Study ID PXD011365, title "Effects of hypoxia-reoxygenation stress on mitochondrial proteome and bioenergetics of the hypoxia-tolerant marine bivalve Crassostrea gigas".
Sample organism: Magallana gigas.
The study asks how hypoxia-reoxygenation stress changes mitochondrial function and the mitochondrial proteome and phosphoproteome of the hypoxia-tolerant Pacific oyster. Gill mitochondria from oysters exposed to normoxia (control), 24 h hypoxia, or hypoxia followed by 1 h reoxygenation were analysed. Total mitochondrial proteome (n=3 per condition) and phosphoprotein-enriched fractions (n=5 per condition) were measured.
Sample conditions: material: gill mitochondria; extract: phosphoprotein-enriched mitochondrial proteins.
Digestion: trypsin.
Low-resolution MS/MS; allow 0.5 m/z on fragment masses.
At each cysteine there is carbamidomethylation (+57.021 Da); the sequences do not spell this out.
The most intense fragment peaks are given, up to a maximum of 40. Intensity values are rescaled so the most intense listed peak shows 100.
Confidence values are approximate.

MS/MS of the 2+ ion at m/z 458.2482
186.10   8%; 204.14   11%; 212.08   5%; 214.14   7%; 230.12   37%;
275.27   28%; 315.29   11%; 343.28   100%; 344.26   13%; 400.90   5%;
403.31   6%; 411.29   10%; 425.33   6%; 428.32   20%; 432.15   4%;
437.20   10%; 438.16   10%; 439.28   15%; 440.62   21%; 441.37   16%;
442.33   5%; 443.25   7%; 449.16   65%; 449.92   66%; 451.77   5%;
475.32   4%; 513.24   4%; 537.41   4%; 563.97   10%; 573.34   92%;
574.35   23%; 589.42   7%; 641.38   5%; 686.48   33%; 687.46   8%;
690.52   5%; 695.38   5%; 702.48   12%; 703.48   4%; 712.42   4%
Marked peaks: y2-H2O (186.10), y2 (204.14), b2-H2O (212.08), b2 (230.12), y3 (275.27), a3 (315.29), b3 (343.28), y8 2+ (400.90), y4 (403.31), a4 (428.32), b4-NH3 (439.28), y5-NH3 (443.25), parent-H2O 2+ (449.16), b5 (513.24), y6 (573.34), y6 M+1 (574.35), b6 (641.38), y7 (686.48), y7 M+1 (687.46), b7-NH3 (695.38), b7 (712.42)
Best candidate: DNLIGQAGK (99%)
PTMs: none
Molecular formula: C38H66N12O14
Calculated mass: 914.4821 Da
Error: -0.3 ppm
Matched intensity: 69%
Cleavages seen: 6 of 8
Stretches of unproven order: I4-G5, G8-K9